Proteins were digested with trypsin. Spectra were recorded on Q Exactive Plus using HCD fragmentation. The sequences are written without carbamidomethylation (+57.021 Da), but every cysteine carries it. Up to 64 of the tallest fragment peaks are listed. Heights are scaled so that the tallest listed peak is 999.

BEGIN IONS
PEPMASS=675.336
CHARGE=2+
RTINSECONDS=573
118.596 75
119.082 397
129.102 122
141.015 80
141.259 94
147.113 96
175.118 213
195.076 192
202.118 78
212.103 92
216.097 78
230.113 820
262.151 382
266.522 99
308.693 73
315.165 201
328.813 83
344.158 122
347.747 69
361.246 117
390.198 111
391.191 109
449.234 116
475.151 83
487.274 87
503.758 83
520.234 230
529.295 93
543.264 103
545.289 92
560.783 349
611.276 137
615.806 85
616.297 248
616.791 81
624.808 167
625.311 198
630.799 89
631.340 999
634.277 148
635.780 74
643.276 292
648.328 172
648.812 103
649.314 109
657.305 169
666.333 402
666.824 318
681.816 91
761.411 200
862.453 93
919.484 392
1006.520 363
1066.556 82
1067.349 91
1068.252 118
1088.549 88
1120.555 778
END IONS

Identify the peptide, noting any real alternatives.
#1 TQNSGTLKEESR (prob. 99%)

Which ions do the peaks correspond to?
175.118 y1
202.118 a2
212.103 b2-H2O
230.113 b2
262.151 y2
344.158 b3
391.191 y3
503.758 y9++
520.234 y4
560.783 y10++
615.806 y11-H2O++
616.297 y11-NH3++
624.808 y11++
625.311 y11++ iso1
648.328 y5
666.333 precursor-H2O++
666.824 precursor-NH3++
761.411 y6
862.453 y7
919.484 y8
1006.520 y9
1120.555 y10

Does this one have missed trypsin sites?
1 left uncut: after K8.

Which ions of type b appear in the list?
b2 and b3.

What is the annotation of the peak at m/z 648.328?
m/z 648.328 is assigned as y5, that is, the last 5 residues (KEESR), charge 1+.

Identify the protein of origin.
Transcription factor 25 (Mp_1g26590, A0AAF6AUK2), residues 423 to 434; number of other genes with the same peptide: 1.